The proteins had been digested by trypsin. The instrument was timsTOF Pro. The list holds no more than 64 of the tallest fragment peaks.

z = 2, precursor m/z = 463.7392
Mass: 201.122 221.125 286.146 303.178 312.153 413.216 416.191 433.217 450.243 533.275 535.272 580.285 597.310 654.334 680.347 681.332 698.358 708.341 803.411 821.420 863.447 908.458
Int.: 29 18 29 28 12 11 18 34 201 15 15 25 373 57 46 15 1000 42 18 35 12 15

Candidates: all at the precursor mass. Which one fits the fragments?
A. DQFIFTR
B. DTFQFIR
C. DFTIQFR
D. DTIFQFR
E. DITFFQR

(E)

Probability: 99%
Fragment assignments: 201.122 -> a2, 286.146 -> y2-NH3, 303.178 -> y2, 312.153 -> b3-H2O, 433.217 -> y3-NH3, 450.243 -> y3, 580.285 -> y4-NH3, 597.310 -> y4, 680.347 -> y5-H2O, 681.332 -> y5-NH3, 698.358 -> y5